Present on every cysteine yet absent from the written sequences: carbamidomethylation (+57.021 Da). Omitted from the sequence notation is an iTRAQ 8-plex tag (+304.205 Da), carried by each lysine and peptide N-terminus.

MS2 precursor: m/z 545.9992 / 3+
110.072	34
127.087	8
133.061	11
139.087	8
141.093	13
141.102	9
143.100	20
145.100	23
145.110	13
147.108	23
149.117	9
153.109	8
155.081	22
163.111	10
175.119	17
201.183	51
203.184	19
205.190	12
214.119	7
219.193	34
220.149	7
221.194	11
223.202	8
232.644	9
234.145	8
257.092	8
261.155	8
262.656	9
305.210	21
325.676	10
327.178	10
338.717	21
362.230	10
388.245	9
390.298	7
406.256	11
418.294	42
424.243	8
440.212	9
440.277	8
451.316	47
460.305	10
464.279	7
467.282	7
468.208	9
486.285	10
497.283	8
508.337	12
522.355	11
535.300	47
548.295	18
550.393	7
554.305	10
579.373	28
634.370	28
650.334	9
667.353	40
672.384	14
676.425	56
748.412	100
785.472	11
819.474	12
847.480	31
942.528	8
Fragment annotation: 451.32 [y1 +K]; 522.36 [y2 +A]; 579.37 [y3 +G]; 676.43 [y4 +P]; 338.72 [y4++]; 406.26 [b1 +T]; 535.30 [b2 +E]; 634.37 [b3 +V]; 748.41 [b4 +N]; 847.48 [b5 +V]; 305.21 [cleaved tag]
Best match: TEVNVLPGAK
How sure: confident
Elemental formula: C59[13C]14H126N18[15N]2O21 | Precursor error: -3.6 ppm | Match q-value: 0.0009 | Protein match: Inter-alpha-trypsin inhibitor heavy chain H2 (ITIH2, P19823) | Organism: Homo sapiens | Measured neutral mass: 1634.976 Da | Residues whose order the peaks leave open: none

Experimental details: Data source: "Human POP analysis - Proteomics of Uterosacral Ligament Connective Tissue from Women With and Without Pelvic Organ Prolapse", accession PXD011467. Derived from Homo sapiens. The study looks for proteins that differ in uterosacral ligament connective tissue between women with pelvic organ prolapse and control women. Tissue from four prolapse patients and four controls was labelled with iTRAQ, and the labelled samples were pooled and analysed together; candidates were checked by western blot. Recorded for this sample: material: uterosacral ligament connective tissue. Proteins were subjected to digestion with trypsin. Acquisition instrument: Q Exactive.